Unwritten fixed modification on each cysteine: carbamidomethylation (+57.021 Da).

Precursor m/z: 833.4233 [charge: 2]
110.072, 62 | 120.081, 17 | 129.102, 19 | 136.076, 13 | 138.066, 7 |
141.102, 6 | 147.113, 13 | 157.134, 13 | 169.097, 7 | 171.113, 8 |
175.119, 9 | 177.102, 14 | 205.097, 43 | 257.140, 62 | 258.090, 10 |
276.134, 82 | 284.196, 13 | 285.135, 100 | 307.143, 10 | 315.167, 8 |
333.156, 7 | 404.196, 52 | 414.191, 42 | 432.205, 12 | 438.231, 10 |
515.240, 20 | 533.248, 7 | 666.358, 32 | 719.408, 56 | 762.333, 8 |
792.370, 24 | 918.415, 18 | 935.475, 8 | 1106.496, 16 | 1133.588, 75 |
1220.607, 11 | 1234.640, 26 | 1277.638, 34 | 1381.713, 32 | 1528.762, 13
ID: HFFTPAAIDYLNTR [fairly high]
Error: +0.6 ppm
Matched intensity: 52%
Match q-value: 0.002
Precursor neutral mass: 1664.832 Da
Peak assignments: 285.135 (b2); 1133.588 (y10); 110.072 (imm H); 257.140 (a2); 414.191 (b3-H2O); 1381.713 (y12); 666.358 (y5); 1234.640 (y11); 515.240 (b4-H2O); 120.081 (imm F); 136.076 (imm Y); 1528.762 (y13); 432.205 (b3); 175.119 (y1); 533.248 (b4); 169.097 (internal PA); 141.102 (internal PA-CO)

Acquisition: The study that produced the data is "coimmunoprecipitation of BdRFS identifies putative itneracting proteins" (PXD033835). Organism of origin: Brachypodium distachyon. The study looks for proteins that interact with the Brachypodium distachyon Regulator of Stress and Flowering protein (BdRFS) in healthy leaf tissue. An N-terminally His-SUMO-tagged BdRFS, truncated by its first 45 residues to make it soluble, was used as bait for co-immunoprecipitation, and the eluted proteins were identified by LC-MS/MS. Protein cleavage by trypsin. Recorded on Q Exactive HF. Peaks come from MaxQuant's processed lists, in which most multiply charged fragments are given as 1+.